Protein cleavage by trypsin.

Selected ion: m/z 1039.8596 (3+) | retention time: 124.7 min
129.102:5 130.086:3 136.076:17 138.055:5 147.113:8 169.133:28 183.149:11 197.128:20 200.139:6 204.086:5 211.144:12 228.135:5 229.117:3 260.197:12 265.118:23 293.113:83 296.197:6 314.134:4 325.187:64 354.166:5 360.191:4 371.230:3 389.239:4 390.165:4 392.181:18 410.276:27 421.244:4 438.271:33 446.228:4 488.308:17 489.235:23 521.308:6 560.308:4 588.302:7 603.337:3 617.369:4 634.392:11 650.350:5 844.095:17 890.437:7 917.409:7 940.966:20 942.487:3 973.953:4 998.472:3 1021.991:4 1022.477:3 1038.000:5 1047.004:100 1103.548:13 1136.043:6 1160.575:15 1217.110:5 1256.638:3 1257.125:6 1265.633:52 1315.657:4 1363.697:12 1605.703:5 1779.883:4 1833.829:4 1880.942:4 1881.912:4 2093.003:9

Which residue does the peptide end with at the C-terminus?
Lysine, written K.

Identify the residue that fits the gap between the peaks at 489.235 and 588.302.
The separation is 99.067, consistent with valine (V) at residue mass 99.068.

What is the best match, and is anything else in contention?
YEVPVPLNIPDTPTSSEENRLYDVEIK
Chance of being right: 99%

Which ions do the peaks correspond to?
147.11 y1+
260.20 y2+
389.24 y3+
488.31 y4+
603.34 y5+
1779.88 y15+
890.44 y15++
940.97 y16++
998.47 y17++
2093.00 y18+
1047.00 y18++
1103.55 y19++
1160.58 y20++
1217.11 y21++
1265.63 y22++
1363.70 y24++
942.49 y25+++
293.11 b2+
392.18 b3+
489.24 b4+
588.30 b5+
129.10 y1-H2O+
130.09 y1-NH3+
371.23 y3-H2O+
1038.00 y18-H2O++
1256.64 y22-H2O++
1257.13 y22-NH3++
265.12 a2+
560.31 a5+
169.13 int. VP-CO
183.15 int. PL-CO
197.13 int. VP
200.14 int. LN-CO
211.14 int. PL
228.14 int. LN
229.12 int. EV
296.20 int. VPV
314.13 int. PDT
325.19 int. PLN
438.27 int. PLNI
521.31 int. PVPLN
634.39 int. PVPLNI
650.35 int. PLNIPD
136.08 imm Y